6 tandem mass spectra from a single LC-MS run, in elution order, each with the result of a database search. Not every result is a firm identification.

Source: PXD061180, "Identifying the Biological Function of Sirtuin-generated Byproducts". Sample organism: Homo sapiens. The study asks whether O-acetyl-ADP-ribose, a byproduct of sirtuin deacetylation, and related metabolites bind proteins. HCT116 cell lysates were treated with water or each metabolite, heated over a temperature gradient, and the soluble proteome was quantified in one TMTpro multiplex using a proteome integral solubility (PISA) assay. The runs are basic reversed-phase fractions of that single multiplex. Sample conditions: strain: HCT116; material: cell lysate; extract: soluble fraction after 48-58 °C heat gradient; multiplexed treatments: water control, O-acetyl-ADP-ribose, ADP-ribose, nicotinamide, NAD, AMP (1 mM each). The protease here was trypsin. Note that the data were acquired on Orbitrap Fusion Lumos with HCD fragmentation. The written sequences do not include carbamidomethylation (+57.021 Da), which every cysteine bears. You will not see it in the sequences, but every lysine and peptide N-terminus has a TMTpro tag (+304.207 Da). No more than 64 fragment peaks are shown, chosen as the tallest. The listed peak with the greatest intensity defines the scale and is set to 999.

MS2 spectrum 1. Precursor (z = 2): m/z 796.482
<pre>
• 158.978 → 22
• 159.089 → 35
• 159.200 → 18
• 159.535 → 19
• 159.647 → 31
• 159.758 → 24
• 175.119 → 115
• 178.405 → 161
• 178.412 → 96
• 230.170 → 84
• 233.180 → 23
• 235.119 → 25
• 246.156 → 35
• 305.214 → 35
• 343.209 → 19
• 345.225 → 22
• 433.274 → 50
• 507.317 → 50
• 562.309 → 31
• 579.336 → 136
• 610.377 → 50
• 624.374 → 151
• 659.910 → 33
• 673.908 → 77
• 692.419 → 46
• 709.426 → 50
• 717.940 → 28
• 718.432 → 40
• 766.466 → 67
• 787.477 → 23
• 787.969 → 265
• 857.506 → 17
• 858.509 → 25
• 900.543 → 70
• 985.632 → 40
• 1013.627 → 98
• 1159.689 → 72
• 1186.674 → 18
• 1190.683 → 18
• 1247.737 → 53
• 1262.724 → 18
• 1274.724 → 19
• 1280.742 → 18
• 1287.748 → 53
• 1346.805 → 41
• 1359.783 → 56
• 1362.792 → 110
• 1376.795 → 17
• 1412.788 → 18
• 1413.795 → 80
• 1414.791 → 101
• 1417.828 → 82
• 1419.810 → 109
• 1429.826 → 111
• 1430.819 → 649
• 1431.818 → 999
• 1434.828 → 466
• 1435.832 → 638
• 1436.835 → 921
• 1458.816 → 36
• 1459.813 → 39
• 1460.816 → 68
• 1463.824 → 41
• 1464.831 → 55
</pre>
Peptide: unknown

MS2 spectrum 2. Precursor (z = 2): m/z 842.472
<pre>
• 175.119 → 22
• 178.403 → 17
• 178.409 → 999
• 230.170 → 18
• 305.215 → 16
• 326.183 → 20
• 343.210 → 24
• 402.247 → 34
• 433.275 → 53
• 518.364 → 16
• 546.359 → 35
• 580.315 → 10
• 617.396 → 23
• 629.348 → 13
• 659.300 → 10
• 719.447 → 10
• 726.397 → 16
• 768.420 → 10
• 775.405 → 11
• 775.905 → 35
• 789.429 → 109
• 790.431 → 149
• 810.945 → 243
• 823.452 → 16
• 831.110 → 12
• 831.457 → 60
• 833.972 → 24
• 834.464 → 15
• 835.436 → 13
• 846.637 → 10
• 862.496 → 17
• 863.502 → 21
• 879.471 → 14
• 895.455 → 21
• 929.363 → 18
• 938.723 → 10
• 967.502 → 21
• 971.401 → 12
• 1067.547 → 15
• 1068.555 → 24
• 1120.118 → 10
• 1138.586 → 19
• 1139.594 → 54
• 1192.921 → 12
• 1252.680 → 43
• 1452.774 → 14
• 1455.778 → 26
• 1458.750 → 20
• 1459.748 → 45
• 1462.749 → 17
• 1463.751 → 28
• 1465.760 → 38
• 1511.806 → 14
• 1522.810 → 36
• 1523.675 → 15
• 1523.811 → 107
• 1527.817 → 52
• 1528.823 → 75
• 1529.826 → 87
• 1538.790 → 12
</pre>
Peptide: QIATSGPPPEGGLR 85%
Molecular formula: C67[13C]7H123N19[15N]2O23; Calculated monoisotopic mass: 1682.9276 Da
Peaks accounted for: 175.12 = y1+ | 305.22 = tag ion | 402.25 = y4+ | 433.28 = b1+ | 518.36 = a2+ | 546.36 = b2+ | 617.40 = b3+ | 862.50 = b6+ | 879.47 = y9+ | 1067.55 = y11+ | 1138.59 = y12+

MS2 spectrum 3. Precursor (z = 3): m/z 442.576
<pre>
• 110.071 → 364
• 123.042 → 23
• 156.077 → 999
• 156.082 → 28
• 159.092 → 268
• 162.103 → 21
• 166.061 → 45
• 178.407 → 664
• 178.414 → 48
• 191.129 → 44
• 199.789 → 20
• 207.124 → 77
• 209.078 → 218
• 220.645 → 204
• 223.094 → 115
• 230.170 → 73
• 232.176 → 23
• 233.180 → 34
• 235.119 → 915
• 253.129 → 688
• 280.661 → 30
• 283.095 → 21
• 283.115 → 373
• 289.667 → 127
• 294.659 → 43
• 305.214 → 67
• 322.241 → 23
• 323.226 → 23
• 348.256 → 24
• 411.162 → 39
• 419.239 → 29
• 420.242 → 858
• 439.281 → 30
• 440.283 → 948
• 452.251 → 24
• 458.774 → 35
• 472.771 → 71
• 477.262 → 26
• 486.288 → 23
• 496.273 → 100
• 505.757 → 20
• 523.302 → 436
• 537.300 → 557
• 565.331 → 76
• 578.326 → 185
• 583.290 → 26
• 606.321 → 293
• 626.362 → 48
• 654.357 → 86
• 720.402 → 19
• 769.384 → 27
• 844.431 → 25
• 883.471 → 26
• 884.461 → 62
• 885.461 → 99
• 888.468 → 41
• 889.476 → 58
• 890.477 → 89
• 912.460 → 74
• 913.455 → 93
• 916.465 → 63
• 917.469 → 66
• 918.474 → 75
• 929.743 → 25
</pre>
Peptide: no reliable match

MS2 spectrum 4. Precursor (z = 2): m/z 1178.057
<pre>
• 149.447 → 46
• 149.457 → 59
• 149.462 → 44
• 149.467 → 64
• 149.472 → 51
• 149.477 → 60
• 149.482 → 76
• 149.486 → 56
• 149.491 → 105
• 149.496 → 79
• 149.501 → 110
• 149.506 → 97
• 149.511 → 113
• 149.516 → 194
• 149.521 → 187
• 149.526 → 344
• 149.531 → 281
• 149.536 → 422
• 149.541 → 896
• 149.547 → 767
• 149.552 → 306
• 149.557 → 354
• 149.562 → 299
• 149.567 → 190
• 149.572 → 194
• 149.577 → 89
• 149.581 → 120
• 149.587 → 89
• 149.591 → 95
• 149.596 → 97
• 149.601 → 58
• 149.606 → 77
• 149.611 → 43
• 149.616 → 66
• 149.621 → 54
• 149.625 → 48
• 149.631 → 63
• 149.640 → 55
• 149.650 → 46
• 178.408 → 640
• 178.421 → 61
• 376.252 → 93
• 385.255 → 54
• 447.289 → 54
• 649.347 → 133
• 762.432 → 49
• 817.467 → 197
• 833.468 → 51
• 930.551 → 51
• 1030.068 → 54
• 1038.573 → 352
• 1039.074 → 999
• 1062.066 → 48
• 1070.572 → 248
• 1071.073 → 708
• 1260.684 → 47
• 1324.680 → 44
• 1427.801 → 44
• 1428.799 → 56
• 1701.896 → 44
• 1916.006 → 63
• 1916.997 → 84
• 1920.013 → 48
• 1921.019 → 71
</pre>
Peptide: no confident match

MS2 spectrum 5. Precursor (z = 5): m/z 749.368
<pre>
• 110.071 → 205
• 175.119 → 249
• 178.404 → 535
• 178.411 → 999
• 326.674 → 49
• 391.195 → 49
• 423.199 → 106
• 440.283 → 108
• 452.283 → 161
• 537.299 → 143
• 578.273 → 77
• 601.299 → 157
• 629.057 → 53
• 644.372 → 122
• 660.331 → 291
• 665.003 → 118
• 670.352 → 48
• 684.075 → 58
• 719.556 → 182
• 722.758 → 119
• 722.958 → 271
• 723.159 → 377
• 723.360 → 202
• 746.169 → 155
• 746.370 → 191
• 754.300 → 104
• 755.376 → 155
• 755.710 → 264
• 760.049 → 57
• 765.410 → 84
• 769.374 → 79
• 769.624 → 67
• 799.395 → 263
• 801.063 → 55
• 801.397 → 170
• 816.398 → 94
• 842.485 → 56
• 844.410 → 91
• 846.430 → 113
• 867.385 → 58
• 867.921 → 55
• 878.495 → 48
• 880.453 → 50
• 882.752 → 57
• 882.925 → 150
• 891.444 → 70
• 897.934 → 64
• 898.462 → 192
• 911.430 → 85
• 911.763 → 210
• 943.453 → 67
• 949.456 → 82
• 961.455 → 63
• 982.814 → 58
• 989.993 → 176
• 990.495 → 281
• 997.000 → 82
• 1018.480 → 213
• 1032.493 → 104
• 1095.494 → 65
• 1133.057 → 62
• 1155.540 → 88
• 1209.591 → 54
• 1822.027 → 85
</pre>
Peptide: no reliable match

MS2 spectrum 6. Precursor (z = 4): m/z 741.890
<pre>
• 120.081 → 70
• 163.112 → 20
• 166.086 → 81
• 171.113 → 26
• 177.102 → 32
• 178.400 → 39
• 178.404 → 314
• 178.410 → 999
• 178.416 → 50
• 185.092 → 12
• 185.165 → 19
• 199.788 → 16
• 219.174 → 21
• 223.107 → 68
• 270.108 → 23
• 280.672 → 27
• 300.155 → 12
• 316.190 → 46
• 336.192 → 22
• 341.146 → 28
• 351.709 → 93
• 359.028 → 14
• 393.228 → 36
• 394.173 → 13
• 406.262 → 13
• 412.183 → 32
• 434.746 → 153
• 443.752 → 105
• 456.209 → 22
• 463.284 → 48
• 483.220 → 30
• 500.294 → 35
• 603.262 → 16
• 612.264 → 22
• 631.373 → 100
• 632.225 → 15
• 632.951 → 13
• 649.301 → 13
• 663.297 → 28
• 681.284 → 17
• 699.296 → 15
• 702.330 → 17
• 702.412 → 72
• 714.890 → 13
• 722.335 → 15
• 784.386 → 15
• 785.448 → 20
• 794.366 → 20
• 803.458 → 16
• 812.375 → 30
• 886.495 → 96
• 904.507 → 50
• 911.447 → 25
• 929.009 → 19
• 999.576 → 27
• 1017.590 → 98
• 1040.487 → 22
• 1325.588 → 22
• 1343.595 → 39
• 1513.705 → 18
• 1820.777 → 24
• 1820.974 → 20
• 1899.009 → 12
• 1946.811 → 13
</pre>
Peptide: unidentified